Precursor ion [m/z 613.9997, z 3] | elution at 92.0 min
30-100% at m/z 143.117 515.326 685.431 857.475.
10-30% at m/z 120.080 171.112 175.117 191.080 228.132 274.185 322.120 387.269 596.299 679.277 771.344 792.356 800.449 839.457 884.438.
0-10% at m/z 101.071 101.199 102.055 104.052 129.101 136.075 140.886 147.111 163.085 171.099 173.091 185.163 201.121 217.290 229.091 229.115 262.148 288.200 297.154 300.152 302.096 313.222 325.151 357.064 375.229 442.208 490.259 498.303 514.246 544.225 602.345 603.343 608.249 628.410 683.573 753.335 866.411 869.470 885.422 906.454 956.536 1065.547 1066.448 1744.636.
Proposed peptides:
- GLGLEADDLVGDGIQLVR, secure
Modified residues: none; Elemental formula: C79H134N22O28; Backbone bonds with an ion: 12 of 17; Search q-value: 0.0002; Observed mass: 1838.977 Da
Interpreted peaks:
  101.071 immonium Q
  102.055 immonium E
  143.117 a2
  171.112 b2
  175.117 y1
  201.121 int. DL-CO
  228.132 b3
  229.115 int. DL
  274.185 y2
  300.152 int. GLE
  302.096 int. ADD
  387.269 y3
  498.303 y4-NH3
  515.326 y4
  628.410 y5
  685.431 y6
  753.335 b8-H2O
  771.344 b8
  800.449 y7
  857.475 y8
  866.411 b9-H2O
  884.438 b9
  956.536 y9

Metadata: The analysed material came from Marchantia polymorpha. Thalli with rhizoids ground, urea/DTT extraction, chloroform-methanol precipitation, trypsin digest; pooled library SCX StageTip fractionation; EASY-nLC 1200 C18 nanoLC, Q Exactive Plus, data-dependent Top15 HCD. Peptides were generated by digestion with trypsin. Fragment spectra were generated by HCD and measured on Q Exactive Plus.